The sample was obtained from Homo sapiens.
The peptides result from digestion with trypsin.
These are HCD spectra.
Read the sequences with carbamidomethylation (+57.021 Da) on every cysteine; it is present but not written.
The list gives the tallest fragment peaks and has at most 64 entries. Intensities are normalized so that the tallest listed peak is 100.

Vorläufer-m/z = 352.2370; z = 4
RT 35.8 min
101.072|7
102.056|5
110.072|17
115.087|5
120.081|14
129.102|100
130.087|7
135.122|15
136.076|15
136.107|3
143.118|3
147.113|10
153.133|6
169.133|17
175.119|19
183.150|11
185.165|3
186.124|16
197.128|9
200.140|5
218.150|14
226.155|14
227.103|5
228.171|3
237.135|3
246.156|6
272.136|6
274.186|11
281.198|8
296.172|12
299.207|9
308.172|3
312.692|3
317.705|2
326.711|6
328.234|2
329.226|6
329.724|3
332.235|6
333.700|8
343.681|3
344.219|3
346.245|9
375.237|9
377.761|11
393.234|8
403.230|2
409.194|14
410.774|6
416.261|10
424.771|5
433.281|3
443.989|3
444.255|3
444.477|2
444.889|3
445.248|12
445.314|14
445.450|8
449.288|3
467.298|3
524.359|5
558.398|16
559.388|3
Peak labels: [(147.113, "y(1)"), (218.150, "y(2)"), (346.245, "y(3)"), (445.314, "y(4)"), (558.398, "y(5)"), (377.761, "y(7)(2+)"), (186.124, "b(2)"), (299.207, "b(3)"), (524.359, "b(5)"), (326.711, "b(6)(2+)"), (375.237, "b(7)(2+)"), (424.771, "b(8)(2+)"), (129.102, "y(1)-H2O"), (130.087, "y(1)-NH3"), (200.140, "y(2)-H2O"), (328.234, "y(3)-H2O"), (433.281, "y(8)-NH3(2+)"), (281.198, "b(3)-H2O"), (317.705, "b(6)-H2O(2+)"), (416.261, "b(8)-NH3(2+)"), (467.298, "LPKQ internal"), (101.072, "immonium Q")]
First choice: GKLPKQPVIVKAK
How sure: 99%
Alternative assignments: -
Molecular formula: C66H120N18O15 | Share of listed intensity explained: 47% | Protein: Large ribosomal subunit protein uL15 (RPL27A, P46776) | Residues: 115-127 | Species: Homo sapiens | Observed mass: 1404.919 Da | Order taken from the database: G1-K2, P4-K5